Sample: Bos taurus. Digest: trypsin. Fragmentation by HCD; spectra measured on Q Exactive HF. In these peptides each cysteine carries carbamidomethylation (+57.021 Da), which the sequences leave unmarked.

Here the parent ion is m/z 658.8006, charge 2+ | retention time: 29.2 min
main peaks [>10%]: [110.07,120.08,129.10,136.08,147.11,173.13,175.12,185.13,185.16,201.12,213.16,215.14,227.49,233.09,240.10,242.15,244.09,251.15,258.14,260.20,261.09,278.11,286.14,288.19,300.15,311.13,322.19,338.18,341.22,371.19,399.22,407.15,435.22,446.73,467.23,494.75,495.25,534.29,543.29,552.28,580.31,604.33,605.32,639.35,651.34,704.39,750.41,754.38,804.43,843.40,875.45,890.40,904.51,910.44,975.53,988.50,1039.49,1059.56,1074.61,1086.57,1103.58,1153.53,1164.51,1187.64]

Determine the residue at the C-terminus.
Arginine (R)

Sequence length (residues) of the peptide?
The peptide is 10 residues long.

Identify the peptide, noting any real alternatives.
- YNECVALEYR (high)

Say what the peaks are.
175.12 y1 | 338.18 y2 | 467.23 y3 | 580.31 y4 | 651.34 y5 | 750.41 y6 | 910.44 y7 | 1039.49 y8 | 1153.53 y9 | 278.11 b2 | 407.15 b3 | 446.73 y7-H2O^2+ | 261.09 b2-NH3 | 136.08 immonium Y

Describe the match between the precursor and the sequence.
The expected m/z is 658.8006, making the error 0.0 ppm.

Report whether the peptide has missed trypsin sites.
No.

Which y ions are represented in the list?
y1, y2, y3, y4, y5, y6, y7, y8 and y9.

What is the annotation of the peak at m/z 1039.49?
For m/z 1039.49, the assignment is y8: the last 8 residues (ECVALEYR), charge 1+.